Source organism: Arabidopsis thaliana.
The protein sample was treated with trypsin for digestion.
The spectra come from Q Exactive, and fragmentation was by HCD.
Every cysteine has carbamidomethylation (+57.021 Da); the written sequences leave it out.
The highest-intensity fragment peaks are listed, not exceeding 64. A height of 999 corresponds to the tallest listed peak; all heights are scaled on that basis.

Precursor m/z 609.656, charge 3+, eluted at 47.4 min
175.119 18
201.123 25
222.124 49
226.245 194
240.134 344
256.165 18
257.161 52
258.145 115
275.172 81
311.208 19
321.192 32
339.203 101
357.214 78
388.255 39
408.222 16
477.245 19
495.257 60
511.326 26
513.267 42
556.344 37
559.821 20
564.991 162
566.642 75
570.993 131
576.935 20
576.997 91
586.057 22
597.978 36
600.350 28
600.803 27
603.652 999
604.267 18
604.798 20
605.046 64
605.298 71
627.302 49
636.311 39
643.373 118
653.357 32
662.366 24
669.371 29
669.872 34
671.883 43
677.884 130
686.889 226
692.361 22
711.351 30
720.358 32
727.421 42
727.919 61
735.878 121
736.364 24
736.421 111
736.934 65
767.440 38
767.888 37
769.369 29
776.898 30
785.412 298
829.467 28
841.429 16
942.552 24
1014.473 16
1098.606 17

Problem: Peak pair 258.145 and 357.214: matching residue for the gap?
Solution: The peaks are 99.069 apart, matching valine (V) with residue mass 99.068.

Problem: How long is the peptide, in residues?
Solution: Number of residues: 16.

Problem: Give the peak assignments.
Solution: 240.134 b2-H2O; 257.161 y2-H2O; 258.145 b2; 275.172 y2; 339.203 b3-H2O; 357.214 b3; 388.255 y3; 408.222 int VPNP; 513.267 b5-H3PO4; 556.344 y5; 566.642 y15+++; 576.997 prec-H3PO4+++; 600.350 y11-NH3++; 603.652 prec-H2O+++; 627.302 b11-H2O++; 636.311 b11++; 643.373 y12-H3PO4++; 653.357 y6-NH3; 686.889 y13-H3PO4++; 692.361 y12++; 711.351 b13-H2O++; 720.358 b13++; 735.878 y13++; 736.421 y14-H3PO4++; 767.440 y7; 767.888 b14-H2O++; 776.898 b14++; 785.412 y14++

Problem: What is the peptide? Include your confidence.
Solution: EKVSS[Phospho]PPRVPNPAIQK [0.99]